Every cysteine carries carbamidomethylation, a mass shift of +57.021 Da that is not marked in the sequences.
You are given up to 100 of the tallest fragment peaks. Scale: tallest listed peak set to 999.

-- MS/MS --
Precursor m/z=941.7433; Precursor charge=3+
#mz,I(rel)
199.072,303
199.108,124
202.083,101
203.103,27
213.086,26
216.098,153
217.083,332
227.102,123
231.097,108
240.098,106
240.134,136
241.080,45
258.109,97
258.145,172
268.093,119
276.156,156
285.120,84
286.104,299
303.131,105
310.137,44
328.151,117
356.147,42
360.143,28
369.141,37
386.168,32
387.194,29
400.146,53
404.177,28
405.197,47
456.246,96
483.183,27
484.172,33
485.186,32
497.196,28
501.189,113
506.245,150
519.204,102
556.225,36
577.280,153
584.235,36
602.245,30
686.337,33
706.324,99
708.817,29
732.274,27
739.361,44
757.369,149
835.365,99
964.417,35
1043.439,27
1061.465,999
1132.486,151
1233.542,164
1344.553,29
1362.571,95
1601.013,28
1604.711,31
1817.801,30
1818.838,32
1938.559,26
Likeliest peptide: DTSNTTEEQPTEKETAPEEEATEEK 99%
Precursor error: -0.7 ppm | Matched intensity: 85% | Backbone bonds with an ion: 14 of 24 | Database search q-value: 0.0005 | Measured neutral mass: 2822.208 Da | Order not shown by the fragments: D1-T2, S3-T5, T6-Q9, P10-K13, E24-K25
Fragment ions: y9 = 1061.465; b2 = 217.083; b2-H2O = 199.072; b3-H2O = 286.104; y2-H2O = 258.145; y11 = 1233.542; y2 = 276.156; y5 = 577.280; int. NT = 216.098; y10 = 1132.486; y4 = 506.245; int. PT = 199.108; int. PE = 227.102; int. PTE = 328.151; b5-H2O = 501.189; int. TE = 231.097; int. EQ-H2O = 240.098; int. TSN = 303.131; b5 = 519.204; int. SN = 202.083; y7 = 835.365; y6 = 706.324; int. EQ = 258.109; int. PTEK = 456.246; y12 = 1362.571; int. TSN-H2O = 285.120; b4-H2O = 400.146; y3 = 405.197; int. PTE-H2O = 310.137; int. PEE = 356.147; int. PEEEA = 556.225; y8 = 964.417; int. PTEKET = 686.337; int. PEEE = 485.186; y16 = 1817.801; b6-H2O = 602.245; y3-H2O = 387.194; int. TSNT = 404.177; b7-NH3 = 732.274; y9-H2O = 1043.439; y3^2 = 203.103; int. TE-H2O = 213.086

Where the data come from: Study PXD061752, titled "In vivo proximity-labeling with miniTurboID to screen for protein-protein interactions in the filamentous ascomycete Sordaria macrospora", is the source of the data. The sample under study is from Sordaria macrospora. Protease for the digest: trypsin. The instrument in this experiment was Q Exactive HF. Charge deconvolution was applied to those fragments whose charge was readable.